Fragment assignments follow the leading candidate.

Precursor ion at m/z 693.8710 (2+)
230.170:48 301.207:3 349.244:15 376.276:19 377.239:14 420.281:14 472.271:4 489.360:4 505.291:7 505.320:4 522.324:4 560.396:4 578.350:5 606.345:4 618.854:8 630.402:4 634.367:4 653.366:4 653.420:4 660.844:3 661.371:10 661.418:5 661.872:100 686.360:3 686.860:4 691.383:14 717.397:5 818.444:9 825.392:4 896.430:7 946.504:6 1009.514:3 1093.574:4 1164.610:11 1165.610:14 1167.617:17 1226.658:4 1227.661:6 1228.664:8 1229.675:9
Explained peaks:
230.170	intact tag
349.244	a1
376.276	y1
377.239	b1
505.291	b2
505.320	y2
578.350	a3
606.345	b3
634.367	y3
661.872	parent-CH4SO^2
717.397	y4-CH4SO
818.444	y5-CH4SO
946.504	y6-CH4SO
Proposed sequence: (tmt)-FQTM(ox)EEK(tmt)
Estimated confidence: near certain
Modifications: a TMT 6/10/11-plex tag on the N-terminus, oxidation on M4 and a TMT 6/10/11-plex tag on K7; Precursor mass error: +0.6 ppm; Intensity explained: 57%; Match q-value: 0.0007; Order not fixed by the main ion series: none

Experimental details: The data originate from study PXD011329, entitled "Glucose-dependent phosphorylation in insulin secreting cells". organism=Rattus norvegicus. Proteins were cut into peptides with trypsin. The mass spectrometer was LTQ Orbitrap Elite.